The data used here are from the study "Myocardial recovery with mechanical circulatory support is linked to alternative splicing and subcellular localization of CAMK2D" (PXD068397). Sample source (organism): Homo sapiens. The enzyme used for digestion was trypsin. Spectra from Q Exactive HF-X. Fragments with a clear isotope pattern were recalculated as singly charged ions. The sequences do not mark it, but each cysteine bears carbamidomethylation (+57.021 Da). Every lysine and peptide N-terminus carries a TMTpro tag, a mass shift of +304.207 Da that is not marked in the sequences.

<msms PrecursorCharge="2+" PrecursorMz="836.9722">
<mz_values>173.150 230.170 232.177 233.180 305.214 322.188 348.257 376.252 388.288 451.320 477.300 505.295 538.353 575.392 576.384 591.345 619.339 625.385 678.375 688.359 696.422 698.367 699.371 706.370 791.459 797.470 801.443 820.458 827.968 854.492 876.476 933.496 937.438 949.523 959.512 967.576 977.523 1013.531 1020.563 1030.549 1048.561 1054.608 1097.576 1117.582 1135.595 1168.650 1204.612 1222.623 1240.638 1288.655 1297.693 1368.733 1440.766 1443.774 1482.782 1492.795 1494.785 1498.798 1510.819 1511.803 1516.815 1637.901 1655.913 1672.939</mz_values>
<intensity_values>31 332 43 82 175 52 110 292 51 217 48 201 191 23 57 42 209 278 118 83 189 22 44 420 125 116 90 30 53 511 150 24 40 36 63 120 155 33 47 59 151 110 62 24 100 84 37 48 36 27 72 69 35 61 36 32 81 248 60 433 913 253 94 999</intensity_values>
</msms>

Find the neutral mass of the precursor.
The calculation (m/z − 1.00728) × 2 returns 1671.930 Da.

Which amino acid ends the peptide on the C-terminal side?
That is lysine (K).

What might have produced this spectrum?
AENSIGTASSK (confidence 99%)

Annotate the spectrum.
p (1672.939); y6 (854.492); b4 (706.370); b1 (376.252); y3 (625.385); y1 (451.320); b3 (619.339); b2 (505.295); y2 (538.353); y4 (696.422); intact tag (305.214); b7 (977.523); b8 (1048.561); b6 (876.476); y7 (967.576); a4 (678.375); y5 (797.470); a1 (348.257); y8 (1054.608); b9 (1135.595); b5-18 (801.443); y9 (1168.650); b4-18 (688.359); y10 (1297.693); b7-18 (959.512); b8-18 (1030.549); p-18(2+) (827.968); a2 (477.300); b10 (1222.623); a8 (1020.563); a3 (591.345); b10-18 (1204.612); a7 (949.523); b9-18 (1117.582)

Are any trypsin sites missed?
Count: 0.

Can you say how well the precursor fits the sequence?
The expected m/z is 836.9717, making the error +0.6 ppm.

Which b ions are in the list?
b1, b2, b3, b4, b6, b7, b8, b9 and b10.

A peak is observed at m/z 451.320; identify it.
The ion y1 accounts for m/z 451.320: the last residue (K), charge 1+.